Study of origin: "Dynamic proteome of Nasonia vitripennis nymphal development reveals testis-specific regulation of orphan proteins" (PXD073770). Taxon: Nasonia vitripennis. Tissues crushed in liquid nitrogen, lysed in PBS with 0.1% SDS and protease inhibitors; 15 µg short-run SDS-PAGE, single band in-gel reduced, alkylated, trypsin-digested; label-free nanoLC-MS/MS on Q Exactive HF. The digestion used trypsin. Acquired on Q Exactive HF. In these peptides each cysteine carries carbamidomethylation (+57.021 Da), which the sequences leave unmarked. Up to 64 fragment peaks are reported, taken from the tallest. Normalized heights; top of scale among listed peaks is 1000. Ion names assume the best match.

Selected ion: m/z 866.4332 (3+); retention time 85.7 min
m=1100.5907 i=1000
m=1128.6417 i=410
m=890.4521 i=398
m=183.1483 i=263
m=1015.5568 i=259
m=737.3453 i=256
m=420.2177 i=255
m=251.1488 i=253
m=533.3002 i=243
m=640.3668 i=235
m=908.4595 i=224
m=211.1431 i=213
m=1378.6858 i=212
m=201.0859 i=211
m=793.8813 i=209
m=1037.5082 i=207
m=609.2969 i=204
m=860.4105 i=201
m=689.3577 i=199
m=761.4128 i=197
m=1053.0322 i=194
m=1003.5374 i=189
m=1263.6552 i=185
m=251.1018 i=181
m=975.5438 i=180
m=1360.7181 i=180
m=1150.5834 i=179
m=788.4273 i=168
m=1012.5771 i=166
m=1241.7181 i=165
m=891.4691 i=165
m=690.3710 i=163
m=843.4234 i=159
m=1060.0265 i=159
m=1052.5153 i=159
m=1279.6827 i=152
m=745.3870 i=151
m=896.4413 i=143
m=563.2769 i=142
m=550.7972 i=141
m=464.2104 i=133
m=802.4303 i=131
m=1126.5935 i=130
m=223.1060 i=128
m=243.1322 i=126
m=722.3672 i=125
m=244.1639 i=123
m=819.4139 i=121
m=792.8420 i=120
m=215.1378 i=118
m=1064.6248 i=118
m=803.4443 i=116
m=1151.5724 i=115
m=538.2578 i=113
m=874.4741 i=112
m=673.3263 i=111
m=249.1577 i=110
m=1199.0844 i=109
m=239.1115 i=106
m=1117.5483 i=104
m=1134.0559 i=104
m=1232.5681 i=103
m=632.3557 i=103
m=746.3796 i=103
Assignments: 420.2177 is y4; 533.3002 is y5; 761.4128 is y7; 890.4521 is y8; 1003.5374 is y9; 1100.5907 is y10; 550.7972 is y10(2+); 1263.6552 is y11; 1378.6858 is y12; 251.1018 is b2; 464.2104 is b4; 563.2769 is b5; 745.3870 is b7-18; 746.3796 is b7-17; 223.1060 is a2
Candidate: SYVNVTVQSLQDYPIEEVLSASR (90%)
Mods: none
Chemical formula: C114H181N29O40
Calculated monoisotopic mass: 2596.3021 Da
Explained intensity: 31%
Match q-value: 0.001
Precursor neutral mass: 2596.278 Da
Order not fixed by the main ion series: S1-Y2, V3-N4, T6-Q11, E17-V18, S20-R23